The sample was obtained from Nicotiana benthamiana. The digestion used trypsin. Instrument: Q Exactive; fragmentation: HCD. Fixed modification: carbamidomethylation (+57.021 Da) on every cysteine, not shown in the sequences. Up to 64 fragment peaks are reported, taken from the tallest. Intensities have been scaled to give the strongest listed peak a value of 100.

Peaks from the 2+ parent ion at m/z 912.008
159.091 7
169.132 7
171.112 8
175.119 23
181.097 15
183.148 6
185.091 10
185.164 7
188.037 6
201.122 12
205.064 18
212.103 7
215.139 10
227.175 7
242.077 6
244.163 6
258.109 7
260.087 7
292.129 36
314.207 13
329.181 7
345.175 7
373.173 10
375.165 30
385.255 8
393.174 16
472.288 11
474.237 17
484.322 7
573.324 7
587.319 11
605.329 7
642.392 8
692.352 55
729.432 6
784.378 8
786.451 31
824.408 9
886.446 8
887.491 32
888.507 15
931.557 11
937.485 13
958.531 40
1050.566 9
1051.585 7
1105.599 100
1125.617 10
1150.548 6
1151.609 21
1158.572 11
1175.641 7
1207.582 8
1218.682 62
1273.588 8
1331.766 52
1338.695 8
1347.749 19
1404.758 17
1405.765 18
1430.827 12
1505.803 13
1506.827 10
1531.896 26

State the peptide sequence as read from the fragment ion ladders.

The precursor sits at m/z 912.008 with charge 2+, so the neutral mass is 1822.001 Da.

For the y series, read from the C-terminus and start from water plus a proton (19.018):
y1 175.119: +156.101 = R
y3 385.255: +210.136 = maybe L/I + P; order not shown
y4 472.288: +87.033 = S
y6 642.392: +170.104 = maybe A + V, or G + L/I; order not shown
y7 729.432: +87.040 = S
y8 786.451: +57.019 = G
y9 887.491: +101.040 = T
y10 958.531: +71.040 = A
y11 1105.599: +147.068 = F
y12 1218.682: +113.083 = L/I
y13 1331.766: +113.084 = L/I
y14 1430.827: +99.061 = V
End of the y ladder to MH+: 392.18 = a gap (residues unknown)

b ions in order from the N-terminus, measured from a proton (1.007):
b2 292.129: +291.122 = maybe Q + Y; order not shown
b3 393.174: +101.045 = T
b5 605.329: +212.155 = maybe L/I + V; order not shown

These steps get as far as (291.122 Da)TVLLFATGS(170.104 Da)S(210.136 Da)R, leaving the gaps open. I and L are not distinguished.

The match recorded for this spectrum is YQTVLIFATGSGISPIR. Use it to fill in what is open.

The gap of 291.122 is YQ, calculated 291.122.
The gap of 170.104 is GI, calculated 170.106.
The gap of 210.136 is PI, calculated 210.137.
The whole peptide comes to 1821.999 Da, against 1822.001 measured.

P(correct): 0.99
What each peak is: y11 = 1105.599; y12 = 1218.682; y13 = 1331.766; y10 = 958.531; b2 = 292.129; y9 = 887.491; y8 = 786.451; b3-H2O = 375.165; y15 = 1531.896; y1 = 175.119; b4-H2O = 474.237; b3 = 393.174; int TVL = 314.207; int TV = 201.122; y14 = 1430.827; y4 = 472.288; b5-H2O = 587.319; int SP = 185.091; y6 = 642.392; int GI = 171.112; y3 = 385.255; int QTV = 329.181; int SGIS = 345.175; int LI = 227.175; b5 = 605.329; y7 = 729.432